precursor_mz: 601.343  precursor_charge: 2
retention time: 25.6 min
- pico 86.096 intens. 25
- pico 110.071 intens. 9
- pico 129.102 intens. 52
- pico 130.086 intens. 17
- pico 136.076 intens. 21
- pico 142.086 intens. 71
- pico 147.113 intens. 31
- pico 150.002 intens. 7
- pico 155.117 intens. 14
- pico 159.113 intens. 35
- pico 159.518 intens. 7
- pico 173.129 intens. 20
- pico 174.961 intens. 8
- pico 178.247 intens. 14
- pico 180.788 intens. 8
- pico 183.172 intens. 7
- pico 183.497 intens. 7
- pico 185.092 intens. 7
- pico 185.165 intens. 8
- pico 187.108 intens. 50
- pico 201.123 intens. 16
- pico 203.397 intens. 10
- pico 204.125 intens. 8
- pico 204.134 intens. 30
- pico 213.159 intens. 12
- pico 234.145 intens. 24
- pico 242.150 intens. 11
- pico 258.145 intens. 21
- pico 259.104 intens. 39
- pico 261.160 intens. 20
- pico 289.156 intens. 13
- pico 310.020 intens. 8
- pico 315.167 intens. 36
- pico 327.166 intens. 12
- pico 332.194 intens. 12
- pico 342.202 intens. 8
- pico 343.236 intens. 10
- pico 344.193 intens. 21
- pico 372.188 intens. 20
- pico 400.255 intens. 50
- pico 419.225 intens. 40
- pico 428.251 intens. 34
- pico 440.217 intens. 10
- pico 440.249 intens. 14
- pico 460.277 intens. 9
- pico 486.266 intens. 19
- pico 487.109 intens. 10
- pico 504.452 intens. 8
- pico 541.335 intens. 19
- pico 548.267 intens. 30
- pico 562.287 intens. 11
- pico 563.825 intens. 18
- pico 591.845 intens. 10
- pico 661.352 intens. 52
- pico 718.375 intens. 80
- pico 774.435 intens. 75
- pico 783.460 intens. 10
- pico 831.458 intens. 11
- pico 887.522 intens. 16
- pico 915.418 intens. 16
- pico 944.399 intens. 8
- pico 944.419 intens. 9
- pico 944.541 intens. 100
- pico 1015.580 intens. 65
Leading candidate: K[+58.0055]AGIILESQGK
Confidence in the match: likely, 75%
Not ruled out: none of these, unlikely, 25%
Neutral mass: 1200.671 Da
Matched peaks: 944.541 = y9, 774.435 = y7, 1015.580 = y10, 129.102 = y1-18, 661.352 = y6, 400.255 = a4, 187.108 = y2-17, 419.225 = y4, 315.167 = b3, 159.113 = a1, 428.251 = b4, 147.113 = y1, 548.267 = y5, 204.134 = y2, 86.096 = immonium L/I, 258.145 = b2, 541.335 = b5, 130.086 = y1-17, 887.522 = y8, 332.194 = y3, 242.150 = int. AGI, 783.460 = b7

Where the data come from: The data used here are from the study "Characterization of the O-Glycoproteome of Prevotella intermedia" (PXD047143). Species of origin: Prevotella intermedia ATCC 25611 = DSM 20706. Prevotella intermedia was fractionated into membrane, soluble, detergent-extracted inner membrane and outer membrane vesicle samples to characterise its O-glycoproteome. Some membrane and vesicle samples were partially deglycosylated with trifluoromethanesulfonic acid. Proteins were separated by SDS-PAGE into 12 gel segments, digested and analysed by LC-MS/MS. Proteolysis was carried out with trypsin. The instrument in this experiment was Orbitrap Fusion Lumos.